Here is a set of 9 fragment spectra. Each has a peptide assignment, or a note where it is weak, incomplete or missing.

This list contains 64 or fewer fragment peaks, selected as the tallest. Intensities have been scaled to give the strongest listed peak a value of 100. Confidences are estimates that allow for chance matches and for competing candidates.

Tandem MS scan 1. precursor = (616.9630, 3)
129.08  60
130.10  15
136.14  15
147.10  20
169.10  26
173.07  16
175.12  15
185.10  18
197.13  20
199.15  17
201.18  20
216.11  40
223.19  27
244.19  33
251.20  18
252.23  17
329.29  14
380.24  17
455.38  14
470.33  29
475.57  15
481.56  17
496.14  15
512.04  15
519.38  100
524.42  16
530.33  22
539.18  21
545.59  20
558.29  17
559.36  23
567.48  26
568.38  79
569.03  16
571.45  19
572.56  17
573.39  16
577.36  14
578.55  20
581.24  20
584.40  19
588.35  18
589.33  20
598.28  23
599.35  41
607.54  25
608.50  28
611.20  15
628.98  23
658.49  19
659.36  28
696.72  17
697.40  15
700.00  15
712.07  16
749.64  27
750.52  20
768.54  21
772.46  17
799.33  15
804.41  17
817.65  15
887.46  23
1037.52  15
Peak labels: 129.08 y1-H2O, 599.35 y12-H3PO4(2+), 216.11 b2, 244.19 y2, 659.36 y6, 887.46 y8, 530.33 y5, 768.54 y15-H3PO4(2+), 539.18 b10(2+), 147.10 y1, 584.40 p-H3PO4(3+), 772.46 y7, 712.07 y14-H3PO4(2+), 817.65 y15(2+), 329.29 b3
Possible peptides:
#1 TNLKPGS(ph)PSDLENATPK	90%
#2 TNLKPGSPS(ph)DLENATPK	5%

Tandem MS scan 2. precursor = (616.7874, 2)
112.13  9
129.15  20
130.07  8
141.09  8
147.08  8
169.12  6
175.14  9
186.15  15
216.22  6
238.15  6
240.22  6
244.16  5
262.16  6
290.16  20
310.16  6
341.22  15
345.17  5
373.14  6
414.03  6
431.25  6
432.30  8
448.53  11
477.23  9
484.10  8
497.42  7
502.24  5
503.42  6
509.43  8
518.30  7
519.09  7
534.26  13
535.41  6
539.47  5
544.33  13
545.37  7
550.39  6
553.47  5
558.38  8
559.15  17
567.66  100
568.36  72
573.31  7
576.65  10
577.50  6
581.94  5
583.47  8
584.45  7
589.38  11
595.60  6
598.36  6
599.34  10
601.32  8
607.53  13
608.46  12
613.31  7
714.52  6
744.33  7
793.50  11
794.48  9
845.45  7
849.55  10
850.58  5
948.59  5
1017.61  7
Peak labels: 567.66 p-H3PO4(2+), 559.15 y5 or a5, 793.50 y7, 175.14 y1, 509.43 y9(2+), 1017.61 y9, 216.22 b2, 345.17 y3
Possible peptides:
#1 NTS(ph)GFSTLGLR	80%
#2 NT(ph)SGFSTLGLR	10%

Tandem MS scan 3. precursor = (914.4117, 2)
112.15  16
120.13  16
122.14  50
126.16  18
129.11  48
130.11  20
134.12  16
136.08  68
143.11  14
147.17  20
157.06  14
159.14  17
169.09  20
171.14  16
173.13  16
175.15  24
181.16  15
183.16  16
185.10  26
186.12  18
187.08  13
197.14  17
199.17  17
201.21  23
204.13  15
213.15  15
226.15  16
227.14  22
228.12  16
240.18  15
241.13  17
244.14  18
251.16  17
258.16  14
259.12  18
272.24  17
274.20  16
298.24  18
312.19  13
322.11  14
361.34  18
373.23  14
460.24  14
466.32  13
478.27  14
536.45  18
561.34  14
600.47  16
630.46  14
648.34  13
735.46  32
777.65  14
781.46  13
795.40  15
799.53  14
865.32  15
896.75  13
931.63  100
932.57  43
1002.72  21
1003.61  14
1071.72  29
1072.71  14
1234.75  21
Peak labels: 931.63 y9, 136.08 imm. Y, 932.57 y9 isotope, 735.46 y7, 1071.72 y11-H3PO4, 175.15 y1, 1002.72 y10, 1234.75 y12-H3PO4, 361.34 y3, 159.14 b2, 274.20 y2, 561.34 y5, 1072.71 y11-H3PO4 isotope, 478.27 b5-H2O, 1003.61 y10 isotope, 322.11 b3, 630.46 y6-H2O, 648.34 y6, 466.32 y9(2+)
Possible peptides:
#1 SAYSSYS(ph)APVSSSLSVR	70%
#2 SAYSS(ph)YSAPVSSSLSVR	15%
#3 SAYS(ph)SYSAPVSSSLSVR	15%

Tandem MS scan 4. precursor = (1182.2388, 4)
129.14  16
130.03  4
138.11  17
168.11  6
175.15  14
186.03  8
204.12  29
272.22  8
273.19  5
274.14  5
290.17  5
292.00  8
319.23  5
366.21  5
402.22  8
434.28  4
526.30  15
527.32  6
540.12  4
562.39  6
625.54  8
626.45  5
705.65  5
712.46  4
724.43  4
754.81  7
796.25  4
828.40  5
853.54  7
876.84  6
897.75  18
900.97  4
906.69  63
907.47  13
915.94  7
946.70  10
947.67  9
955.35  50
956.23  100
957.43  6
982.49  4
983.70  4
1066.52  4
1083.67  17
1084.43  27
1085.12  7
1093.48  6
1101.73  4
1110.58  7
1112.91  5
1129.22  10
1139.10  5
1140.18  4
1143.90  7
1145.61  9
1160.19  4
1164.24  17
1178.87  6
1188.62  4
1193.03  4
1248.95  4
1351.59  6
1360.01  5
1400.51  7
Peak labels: nothing assigned
Possible peptides: none found

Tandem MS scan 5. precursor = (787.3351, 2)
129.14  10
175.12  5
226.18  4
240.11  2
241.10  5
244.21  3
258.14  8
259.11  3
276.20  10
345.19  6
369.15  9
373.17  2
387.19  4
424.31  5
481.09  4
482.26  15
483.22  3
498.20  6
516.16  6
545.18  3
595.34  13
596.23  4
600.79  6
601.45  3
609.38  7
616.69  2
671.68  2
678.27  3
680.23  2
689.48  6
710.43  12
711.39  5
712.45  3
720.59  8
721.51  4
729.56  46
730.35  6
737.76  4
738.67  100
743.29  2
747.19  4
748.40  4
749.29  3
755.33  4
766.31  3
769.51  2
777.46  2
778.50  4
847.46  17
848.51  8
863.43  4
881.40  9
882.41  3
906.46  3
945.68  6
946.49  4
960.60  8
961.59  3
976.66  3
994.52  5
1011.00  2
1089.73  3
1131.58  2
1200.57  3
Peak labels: 738.67 p-H3PO4(2+), 847.46 y7-H3PO4, 482.26 y4-H3PO4, 595.34 y5-H3PO4, 710.43 y6-H3PO4, 276.20 y2, 369.15 b3-H2O, 881.40 b7, 960.60 y8-H3PO4, 848.51 y7-H3PO4 isotope, 258.14 y2-H2O, 609.38 y10-H3PO4(2+), 600.79 b10-H3PO4(2+), 516.16 b4, 498.20 b4-H2O, 345.19 y3-H3PO4, 994.52 b8, 241.10 b2-H2O, 424.31 y7-H3PO4(2+), 175.12 y1, 711.39 y6-H3PO4 isotope, 387.19 b3, 748.40 b6-H2O, 778.50 p-H2O(2+), 863.43 b7-H2O, 596.23 y5-H3PO4 isotope, 483.22 y4-H3PO4 isotope, 882.41 b7 isotope, 766.31 b6, 1200.57 b10-H3PO4, 961.59 y8-H3PO4 isotope, 1131.58 b9
Possible peptides:
#1 EEQELHDIHS(ph)TR	98%

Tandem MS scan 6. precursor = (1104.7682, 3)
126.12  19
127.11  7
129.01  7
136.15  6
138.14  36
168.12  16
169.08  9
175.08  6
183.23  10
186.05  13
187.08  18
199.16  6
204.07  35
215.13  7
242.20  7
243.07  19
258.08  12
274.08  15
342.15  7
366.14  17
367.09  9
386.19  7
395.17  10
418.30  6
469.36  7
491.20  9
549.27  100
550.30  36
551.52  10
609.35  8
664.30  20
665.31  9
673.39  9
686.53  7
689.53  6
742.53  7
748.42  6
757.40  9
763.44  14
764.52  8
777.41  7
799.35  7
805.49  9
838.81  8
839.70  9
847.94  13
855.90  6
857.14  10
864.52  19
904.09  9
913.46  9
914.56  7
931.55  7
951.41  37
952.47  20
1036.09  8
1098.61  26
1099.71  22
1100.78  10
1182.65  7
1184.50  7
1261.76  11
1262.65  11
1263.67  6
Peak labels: nothing assigned
Possible peptides: unassigned

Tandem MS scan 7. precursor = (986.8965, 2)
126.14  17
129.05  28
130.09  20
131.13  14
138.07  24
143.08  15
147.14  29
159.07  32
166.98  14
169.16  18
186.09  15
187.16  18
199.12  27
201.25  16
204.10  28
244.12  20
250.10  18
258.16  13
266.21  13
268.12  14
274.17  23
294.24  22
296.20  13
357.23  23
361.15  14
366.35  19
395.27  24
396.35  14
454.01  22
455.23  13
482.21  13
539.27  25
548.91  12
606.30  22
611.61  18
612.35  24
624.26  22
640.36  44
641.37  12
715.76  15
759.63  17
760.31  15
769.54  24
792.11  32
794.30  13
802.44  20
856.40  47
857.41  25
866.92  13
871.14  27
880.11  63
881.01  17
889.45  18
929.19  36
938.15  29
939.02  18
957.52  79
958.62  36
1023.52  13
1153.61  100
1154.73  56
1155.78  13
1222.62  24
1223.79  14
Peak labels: 1153.61 y11, 957.52 y9, 1154.73 y11 isotope, 856.40 y8, 640.36 y6, 958.62 y9 isotope, 159.07 b2, 938.15 p-H3PO4(2+), 147.14 y1, 129.05 y1-H2O, 857.41 y8 isotope, 539.27 y5, 769.54 y7, 395.27 y3, 1222.62 y12-H3PO4, 357.23 b4-H3PO4, 294.24 y2, 1223.79 y12-H3PO4 isotope, 482.21 y4, 641.37 y6 isotope
Possible peptides:
#1 SAES(ph)PTS(ph)PVTSETGSTFK	95%

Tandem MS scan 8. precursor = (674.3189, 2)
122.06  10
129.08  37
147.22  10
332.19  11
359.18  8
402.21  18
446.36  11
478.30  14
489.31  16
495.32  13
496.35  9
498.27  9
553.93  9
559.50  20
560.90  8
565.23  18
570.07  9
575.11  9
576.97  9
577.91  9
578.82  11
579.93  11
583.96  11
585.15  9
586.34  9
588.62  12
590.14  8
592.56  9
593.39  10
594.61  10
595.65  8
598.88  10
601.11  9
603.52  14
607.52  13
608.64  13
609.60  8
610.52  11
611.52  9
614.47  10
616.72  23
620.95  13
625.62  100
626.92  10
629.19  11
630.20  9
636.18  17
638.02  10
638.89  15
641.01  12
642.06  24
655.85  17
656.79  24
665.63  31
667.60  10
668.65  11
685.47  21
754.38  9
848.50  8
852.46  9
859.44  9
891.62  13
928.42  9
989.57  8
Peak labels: 625.62 p-H3PO4(2+), 129.08 y1-H2O, 665.63 p-H2O(2+), 685.47 y7, 559.50 y10(2+), 402.21 y4, 565.23 b5-H3PO4, 489.31 y5, 478.30 b4-H2O, 495.32 y9(2+), 891.62 y9-H3PO4, 147.22 y1, 852.46 y8, 754.38 y8-H3PO4, 928.42 b8-H2O, 859.44 b7, 989.57 y9, 848.50 b8-H3PO4, 359.18 b3
Possible peptides:
#1 TEKHS(ph)PVSPSAK	99%

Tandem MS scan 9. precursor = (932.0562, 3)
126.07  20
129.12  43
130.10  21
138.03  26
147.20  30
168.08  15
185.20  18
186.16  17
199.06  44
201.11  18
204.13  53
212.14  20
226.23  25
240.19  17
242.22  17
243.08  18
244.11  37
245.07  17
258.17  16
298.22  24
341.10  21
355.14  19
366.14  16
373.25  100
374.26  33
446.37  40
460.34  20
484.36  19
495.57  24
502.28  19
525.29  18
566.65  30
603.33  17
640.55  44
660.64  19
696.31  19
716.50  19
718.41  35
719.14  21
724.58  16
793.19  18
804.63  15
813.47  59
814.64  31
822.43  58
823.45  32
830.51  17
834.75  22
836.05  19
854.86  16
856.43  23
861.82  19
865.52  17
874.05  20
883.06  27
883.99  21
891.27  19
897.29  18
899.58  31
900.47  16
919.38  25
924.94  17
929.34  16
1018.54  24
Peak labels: 373.25 y3, 813.47 y7, 822.43 b8-H3PO4, 129.12 y1-H2O, 718.41 y12(2+), 374.26 y3 isotope, 823.45 b8-H3PO4 isotope, 814.64 y7 isotope, 899.58 p-H3PO4(3+), 566.65 b11-H3PO4(2+), 147.20 y1, 919.38 b9-H3PO4, 1018.54 b10-H3PO4, 298.22 b3-NH3, 460.34 b9-H3PO4(2+), 355.14 y3-H2O, 716.50 y6, 484.36 y4-H2O, 502.28 y4, 696.31 b6, 201.11 b2, 603.33 y5, 258.17 y2-H2O
Possible peptides:
#1 VTNHEDGS(ph)PVNEPNETT(ph)PLTEPEK	70%
#2 VTNHEDGS(ph)PVNEPNET(ph)TPLTEPEK	25%

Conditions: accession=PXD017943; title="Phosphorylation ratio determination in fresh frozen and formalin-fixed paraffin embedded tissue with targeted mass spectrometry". The sample is from Homo sapiens. Spectra were acquired on Orbitrap Fusion Lumos. MS2 resolution: low (0.5 m/z tolerance).